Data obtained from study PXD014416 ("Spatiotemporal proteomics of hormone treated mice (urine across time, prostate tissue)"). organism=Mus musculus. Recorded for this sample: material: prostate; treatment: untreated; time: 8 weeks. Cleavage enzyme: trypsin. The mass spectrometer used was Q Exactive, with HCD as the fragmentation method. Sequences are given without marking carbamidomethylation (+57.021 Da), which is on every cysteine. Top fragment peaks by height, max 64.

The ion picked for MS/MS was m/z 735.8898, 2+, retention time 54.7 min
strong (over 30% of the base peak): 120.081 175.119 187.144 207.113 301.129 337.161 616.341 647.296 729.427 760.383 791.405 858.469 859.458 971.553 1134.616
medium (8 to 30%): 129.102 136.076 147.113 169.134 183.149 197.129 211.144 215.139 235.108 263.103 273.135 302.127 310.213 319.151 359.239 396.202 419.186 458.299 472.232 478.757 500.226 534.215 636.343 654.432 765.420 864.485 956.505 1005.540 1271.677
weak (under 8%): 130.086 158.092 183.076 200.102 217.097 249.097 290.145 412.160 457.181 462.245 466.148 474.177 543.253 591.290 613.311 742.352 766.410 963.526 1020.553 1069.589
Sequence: AQHYLELGAEIAR
Assignment confidence: 99%
Modifications: none; Monoisotopic mass: 1469.7627 Da; Error: +1.6 ppm; Bonds covered: 8 of 12; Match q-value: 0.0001; Measured neutral mass: 1469.765 Da
What each peak is:
| m/z | ion |
|---|---|
| 175.119 | y1 |
| 359.239 | y3 |
| 616.341 | y6 |
| 729.427 | y7 |
| 858.469 | y8 |
| 971.553 | y9 |
| 1134.616 | y10 |
| 1271.677 | y11 |
| 636.343 | y11²⁺ |
| 200.102 | b2 |
| 337.161 | b3 |
| 500.226 | b4 |
| 613.311 | b5 |
| 742.352 | b6 |
| 158.092 | y1-NH3 |
| 183.076 | b2-NH3 |
| 319.151 | b3-H2O |
| 472.232 | a4 |
| 273.135 | internal HY-CO |
| 301.129 | internal HY |
| 543.253 | internal HYLE |
| 136.076 | imm Y |